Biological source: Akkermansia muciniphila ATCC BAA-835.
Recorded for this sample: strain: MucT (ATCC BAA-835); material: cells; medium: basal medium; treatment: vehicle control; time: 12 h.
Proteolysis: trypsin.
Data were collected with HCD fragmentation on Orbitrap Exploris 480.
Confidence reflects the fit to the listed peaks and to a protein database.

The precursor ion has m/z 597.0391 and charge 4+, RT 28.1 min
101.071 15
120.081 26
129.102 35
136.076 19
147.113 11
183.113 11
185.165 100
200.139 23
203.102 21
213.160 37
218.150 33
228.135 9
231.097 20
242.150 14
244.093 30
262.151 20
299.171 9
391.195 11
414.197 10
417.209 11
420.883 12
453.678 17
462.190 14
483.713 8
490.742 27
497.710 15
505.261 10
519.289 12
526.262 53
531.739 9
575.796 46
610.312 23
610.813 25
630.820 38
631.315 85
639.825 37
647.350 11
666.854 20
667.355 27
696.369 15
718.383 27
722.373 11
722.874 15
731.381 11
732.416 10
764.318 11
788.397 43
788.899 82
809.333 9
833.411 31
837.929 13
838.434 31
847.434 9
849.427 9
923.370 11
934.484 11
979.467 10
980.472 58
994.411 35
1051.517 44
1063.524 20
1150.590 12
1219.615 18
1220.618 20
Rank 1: TEDKDGYNAIQVAFDAQKESR [high, 99%]
Mods: none
Formula: C101H157N29O38
Bond coverage: 14 of 20
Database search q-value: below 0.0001
Protein match: Large ribosomal subunit protein uL3 (rplC, B2UMU0)
Residues whose order the peaks leave open: T1-E2, D3-Y7, S20-R21
Fragment matches:
101.071 15 immonium Q
120.081 26 immonium F
129.102 35 unknown
136.076 19 immonium Y
147.113 11 unknown
183.113 11 unknown
185.165 100 unknown
200.139 23 QV-CO internal
203.102 21 a2
213.160 37 unknown
218.150 33 unknown
228.135 9 QV internal
231.097 20 b2
242.150 14 IQ internal
244.093 30 unknown
262.151 20 y2
299.171 9 NAI internal
391.195 11 y3
414.197 10 unknown
417.209 11 y7++
420.883 12 unknown
453.678 17 b8-NH3++
462.190 14 b8++
483.713 8 unknown
490.742 27 y8++
497.710 15 b9++
505.261 10 unknown
519.289 12 y4
526.262 53 y9++
531.739 9 unknown
575.796 46 y10++
610.312 23 unknown
610.813 25 unknown
630.820 38 y11-H2O++
631.315 85 y11-NH3++
639.825 37 y11++
647.350 11 y5
666.854 20 unknown
667.355 27 unknown
696.369 15 y12++
718.383 27 y6
722.373 11 unknown
722.874 15 y13-H2O++
731.381 11 unknown
732.416 10 unknown
764.318 11 unknown
788.397 43 unknown
788.899 82 unknown
809.333 9 b7
833.411 31 y7
837.929 13 unknown
838.434 31 unknown
847.434 9 unknown
849.427 9 unknown
923.370 11 b8
934.484 11 unknown
979.467 10 unknown
980.472 58 y8
994.411 35 b9
1051.517 44 y9
1063.524 20 unknown
1150.590 12 y10
1219.615 18 unknown
1220.618 20 unknown